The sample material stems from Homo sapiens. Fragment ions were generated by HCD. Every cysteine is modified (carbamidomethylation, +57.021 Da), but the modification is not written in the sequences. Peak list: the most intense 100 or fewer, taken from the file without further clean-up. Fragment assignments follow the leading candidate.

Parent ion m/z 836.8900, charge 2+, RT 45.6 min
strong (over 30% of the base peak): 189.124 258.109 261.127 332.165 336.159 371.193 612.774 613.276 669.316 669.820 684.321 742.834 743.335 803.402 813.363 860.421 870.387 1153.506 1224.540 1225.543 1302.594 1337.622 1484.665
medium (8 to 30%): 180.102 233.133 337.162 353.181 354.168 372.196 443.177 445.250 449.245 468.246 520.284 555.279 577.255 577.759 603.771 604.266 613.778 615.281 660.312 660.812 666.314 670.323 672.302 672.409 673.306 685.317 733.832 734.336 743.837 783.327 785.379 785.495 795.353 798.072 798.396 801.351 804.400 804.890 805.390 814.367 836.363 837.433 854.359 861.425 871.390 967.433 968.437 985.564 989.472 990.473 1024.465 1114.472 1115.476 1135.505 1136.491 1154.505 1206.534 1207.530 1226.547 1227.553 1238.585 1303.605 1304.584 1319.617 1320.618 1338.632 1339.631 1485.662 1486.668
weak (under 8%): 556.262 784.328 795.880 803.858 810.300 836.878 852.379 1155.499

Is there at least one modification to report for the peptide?
Yes. What should be reported: oxidation on M14.

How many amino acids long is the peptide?
Peptide length = 16 residues.

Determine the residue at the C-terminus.
G, that is, glycine.

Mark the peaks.
189.124,y2 +LG
336.159,y3 +M(+15.99)
449.245,y4 +L
520.284,y5 +A
803.402,y8 +PGE
860.421,y9 +G
989.472,y10 +E
1302.594,y13 +PSE
258.109,b2 +QE
371.193,b3 +L
468.246,b4 +P
555.279,b5 +S
684.321,b6 +E
813.363,b7 +E
870.387,b8 +G
967.433,b9 +P
1024.465,b10 +G
1153.506,b11 +E
1224.540,b12 +A
1337.622,b13 +L
1484.665,b14 +M(+15.99)
785.379,y8-H2O
1238.585,y13-CH4SO
353.181,b3-H2O
354.168,b3-NH3
666.314,b6-H2O
795.353,b7-H2O
852.379,b8-H2O
1135.505,b11-H2O
1136.491,b11-NH3
1206.534,b12-H2O
1319.617,b13-H2O
804.890,precursor-CH4SO(2+)
233.133,internal-LM(+15.99)-CO
261.127,internal-LM(+15.99)
332.165,internal-ALM(+15.99)
443.177,internal-PSEE
445.250,internal-ALM(+15.99)L
615.281,internal-PGEALM(+15.99)
337.162,y3 iso1
372.196,b3 iso1
804.400,y8 iso1
805.390,precursor-CH4SO(2+) iso1
814.367,b7 iso1
861.425,y9 iso1
871.390,b8 iso1
968.437,b9 iso1
990.473,y10 iso1
1154.505,b11 iso1
1155.499,b11 iso2
1207.530,b12-H2O iso1
1225.543,b12 iso1
1226.547,b12 iso2
1227.553,b12 iso3
1303.605,y13 iso1
1320.618,b13-H2O iso1
1338.632,b13 iso1
1339.631,b13 iso2
1485.662,b14 iso1
1486.668,b14 iso2

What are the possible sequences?
QELPSEEGPGEALM(+15.99)LG (very high)

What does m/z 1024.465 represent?
Ion: b10. m/z: 1024.465. Corresponds to the first 10 residues (QELPSEEGPG), charge 1+.

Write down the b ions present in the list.
b2, b3, b4, b5, b6, b7, b8, b9, b10, b11, b12, b13 and b14.